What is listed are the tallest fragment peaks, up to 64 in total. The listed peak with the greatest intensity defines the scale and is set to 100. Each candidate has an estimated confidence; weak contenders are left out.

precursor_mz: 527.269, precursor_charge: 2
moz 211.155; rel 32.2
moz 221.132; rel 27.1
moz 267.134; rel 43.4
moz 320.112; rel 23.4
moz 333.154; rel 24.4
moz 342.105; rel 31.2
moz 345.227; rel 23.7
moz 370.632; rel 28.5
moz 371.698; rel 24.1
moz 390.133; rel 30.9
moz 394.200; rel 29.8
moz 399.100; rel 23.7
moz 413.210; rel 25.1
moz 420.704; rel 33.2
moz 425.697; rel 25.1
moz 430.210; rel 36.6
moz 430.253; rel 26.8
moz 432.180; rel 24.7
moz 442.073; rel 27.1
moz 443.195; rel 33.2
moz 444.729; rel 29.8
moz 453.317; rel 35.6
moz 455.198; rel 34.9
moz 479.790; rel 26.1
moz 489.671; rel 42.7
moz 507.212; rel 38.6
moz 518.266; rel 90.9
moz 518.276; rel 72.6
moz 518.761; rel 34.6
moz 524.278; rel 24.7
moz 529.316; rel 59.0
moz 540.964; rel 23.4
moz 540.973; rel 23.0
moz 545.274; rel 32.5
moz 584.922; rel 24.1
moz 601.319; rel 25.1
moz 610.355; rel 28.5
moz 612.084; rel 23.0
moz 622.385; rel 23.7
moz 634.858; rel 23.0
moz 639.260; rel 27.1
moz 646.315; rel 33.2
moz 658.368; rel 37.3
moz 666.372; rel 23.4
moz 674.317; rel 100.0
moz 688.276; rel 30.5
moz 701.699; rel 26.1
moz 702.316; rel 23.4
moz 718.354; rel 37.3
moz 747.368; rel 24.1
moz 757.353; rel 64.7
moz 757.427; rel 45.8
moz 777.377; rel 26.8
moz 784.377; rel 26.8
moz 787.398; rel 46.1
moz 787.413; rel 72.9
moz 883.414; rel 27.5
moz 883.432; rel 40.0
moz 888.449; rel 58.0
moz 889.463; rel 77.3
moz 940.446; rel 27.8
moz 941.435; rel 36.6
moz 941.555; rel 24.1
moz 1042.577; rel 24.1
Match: IGKVMEETF, 0.99
Molecular formula: C47H76N10O15S; Protein match: Arginase-1 (Arg1, Q61176); Location: 208-216; Protein's organism: Mus musculus; Precursor neutral mass: 1052.523 Da
Annotation:
moz 211.155; rel 32.2; annotation ?
moz 221.132; rel 27.1; annotation ?
moz 267.134; rel 43.4; annotation y2
moz 320.112; rel 23.4; annotation ?
moz 333.154; rel 24.4; annotation ?
moz 342.105; rel 31.2; annotation ?
moz 345.227; rel 23.7; annotation ?
moz 370.632; rel 28.5; annotation ?
moz 371.698; rel 24.1; annotation ?
moz 390.133; rel 30.9; annotation int(MEE)
moz 394.200; rel 29.8; annotation b7(2+)
moz 399.100; rel 23.7; annotation ?
moz 413.210; rel 25.1; annotation ?
moz 420.704; rel 33.2; annotation ?
moz 425.697; rel 25.1; annotation ?
moz 430.210; rel 36.6; annotation ?
moz 430.253; rel 26.8; annotation ?
moz 432.180; rel 24.7; annotation ?
moz 442.073; rel 27.1; annotation ?
moz 443.195; rel 33.2; annotation ?
moz 444.729; rel 29.8; annotation b8(2+)
moz 453.317; rel 35.6; annotation ?
moz 455.198; rel 34.9; annotation ?
moz 479.790; rel 26.1; annotation ?
moz 489.671; rel 42.7; annotation ?
moz 507.212; rel 38.6; annotation y4-H2O
moz 518.266; rel 90.9; annotation parent-H2O(2+)
moz 518.276; rel 72.6; annotation ?
moz 518.761; rel 34.6; annotation parent-NH3(2+)
moz 524.278; rel 24.7; annotation ?
moz 529.316; rel 59.0; annotation b5
moz 540.964; rel 23.4; annotation ?
moz 540.973; rel 23.0; annotation ?
moz 545.274; rel 32.5; annotation ?
moz 584.922; rel 24.1; annotation ?
moz 601.319; rel 25.1; annotation ?
moz 610.355; rel 28.5; annotation ?
moz 612.084; rel 23.0; annotation ?
moz 622.385; rel 23.7; annotation ?
moz 634.858; rel 23.0; annotation ?
moz 639.260; rel 27.1; annotation ?
moz 646.315; rel 33.2; annotation ?
moz 658.368; rel 37.3; annotation b6
moz 666.372; rel 23.4; annotation ?
moz 674.317; rel 100.0; annotation ?
moz 688.276; rel 30.5; annotation ?
moz 701.699; rel 26.1; annotation ?
moz 702.316; rel 23.4; annotation ?
moz 718.354; rel 37.3; annotation ?
moz 747.368; rel 24.1; annotation ?
moz 757.353; rel 64.7; annotation ?
moz 757.427; rel 45.8; annotation ?
moz 777.377; rel 26.8; annotation ?
moz 784.377; rel 26.8; annotation ?
moz 787.398; rel 46.1; annotation b7
moz 787.413; rel 72.9; annotation ?
moz 883.414; rel 27.5; annotation ?
moz 883.432; rel 40.0; annotation y7
moz 888.449; rel 58.0; annotation b8
moz 889.463; rel 77.3; annotation ?
moz 940.446; rel 27.8; annotation y8
moz 941.435; rel 36.6; annotation ?
moz 941.555; rel 24.1; annotation ?
moz 1042.577; rel 24.1; annotation ?

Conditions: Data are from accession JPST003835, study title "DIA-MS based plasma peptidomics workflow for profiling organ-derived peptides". Material from Mus musculus was analysed. The study builds a DIA-MS peptidomics workflow for mouse plasma, using organ-derived peptides to make empirical spectral libraries. Peptide extracts from plasma and eleven organs were acquired by DDA and DIA, used to build libraries, and then applied to plasma DIA data. Conditions of this sample: material: plasma; extract: endogenous peptide extract. The peptides went into the measurement without being digested by a protease. Measured on timsTOF HT.